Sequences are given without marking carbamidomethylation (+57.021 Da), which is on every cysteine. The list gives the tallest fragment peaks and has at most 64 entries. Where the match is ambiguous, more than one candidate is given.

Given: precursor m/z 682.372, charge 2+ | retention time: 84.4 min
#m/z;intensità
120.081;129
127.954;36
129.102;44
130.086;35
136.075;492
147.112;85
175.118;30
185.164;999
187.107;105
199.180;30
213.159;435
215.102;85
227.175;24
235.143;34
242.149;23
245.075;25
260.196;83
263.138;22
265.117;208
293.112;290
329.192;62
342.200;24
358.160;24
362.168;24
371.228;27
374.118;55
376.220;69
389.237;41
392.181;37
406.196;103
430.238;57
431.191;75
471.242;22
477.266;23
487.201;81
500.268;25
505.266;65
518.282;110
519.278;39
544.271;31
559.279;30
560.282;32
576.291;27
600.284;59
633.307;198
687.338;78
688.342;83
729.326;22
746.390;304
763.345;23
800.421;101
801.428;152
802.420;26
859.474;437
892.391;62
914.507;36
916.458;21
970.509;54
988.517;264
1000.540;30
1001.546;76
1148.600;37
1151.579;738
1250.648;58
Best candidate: LVYELLDEEIK [confident, 99%]
Modified residues: none | Formula: C63H102N12O21 | Theoretical neutral mass: 1362.7282 Da | Explained intensity: 79% | Precursor neutral mass: 1362.729 Da
Fragment assignments: {"147.112": "y1", "260.196": "y2", "389.237": "y3", "518.282": "y4", "633.307": "y5", "746.390": "y6", "859.474": "y7", "430.238": "y7^2+", "988.517": "y8", "1151.579": "y9", "576.291": "y9^2+", "1250.648": "y10", "213.159": "b2", "376.220": "b3", "505.266": "b4", "129.102": "y1-18", "130.086": "y1-17", "371.228": "y3-18", "500.268": "y4-18", "970.509": "y8-18", "185.164": "a2", "477.266": "a4", "199.180": "int(LL-28)", "227.175": "int(LL)", "235.143": "int(VY-28)", "245.075": "int(DE)", "263.138": "int(VY)", "265.117": "int(YE-28)", "293.112": "int(YE)", "342.200": "int(LLD)", "358.160": "int(LDE)", "374.118": "int(DEE)", "392.181": "int(VYE)", "406.196": "int(YEL)", "471.242": "int(ELLD)", "487.201": "int(LDEE)", "519.278": "int(YELL)", "136.075": "Y immonium"}

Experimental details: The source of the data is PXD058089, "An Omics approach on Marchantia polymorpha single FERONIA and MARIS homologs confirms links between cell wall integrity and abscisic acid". The sample derives from Marchantia polymorpha. The proteins had been digested by trypsin. Spectra were acquired by HCD fragmentation; the instrument was Q Exactive Plus.